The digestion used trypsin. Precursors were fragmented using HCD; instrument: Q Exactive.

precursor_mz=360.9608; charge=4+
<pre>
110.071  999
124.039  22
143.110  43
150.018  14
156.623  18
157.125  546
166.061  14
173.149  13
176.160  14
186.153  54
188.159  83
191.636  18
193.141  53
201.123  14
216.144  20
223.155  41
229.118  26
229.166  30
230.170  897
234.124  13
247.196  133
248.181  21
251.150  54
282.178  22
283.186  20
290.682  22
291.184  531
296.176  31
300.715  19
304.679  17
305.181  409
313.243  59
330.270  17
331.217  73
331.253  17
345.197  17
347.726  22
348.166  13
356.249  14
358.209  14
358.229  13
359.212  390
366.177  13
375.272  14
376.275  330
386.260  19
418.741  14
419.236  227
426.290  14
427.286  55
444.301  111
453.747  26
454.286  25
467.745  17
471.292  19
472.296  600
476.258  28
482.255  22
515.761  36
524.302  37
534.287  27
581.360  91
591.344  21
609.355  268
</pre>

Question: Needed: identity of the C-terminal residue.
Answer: K (lysine).

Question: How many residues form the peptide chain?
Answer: It contains 8 residues.

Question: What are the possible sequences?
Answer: [+229.1629]-ELHLDNNK[+229.1629]
Probability correct: 0.98

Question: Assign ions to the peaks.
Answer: [(110.071, "Imm-H"), (230.170, "intact tag"), (472.296, "b2"), (305.181, "b3 2+"), (359.212, "b1"), (376.275, "y1"), (609.355, "b3"), (419.236, "b5 2+"), (444.301, "a2"), (581.360, "a3"), (331.217, "a1"), (251.150, "internal LH"), (223.155, "internal LH-CO"), (296.176, "b3-H2O 2+"), (476.258, "b6 2+"), (229.118, "internal LD"), (454.286, "b2-H2O"), (591.344, "b3-H2O"), (467.745, "b6-NH3 2+"), (201.123, "internal LD-CO"), (366.177, "internal HLD")]

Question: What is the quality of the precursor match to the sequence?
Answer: We calculate m/z 360.9607, so the error is +0.2 ppm.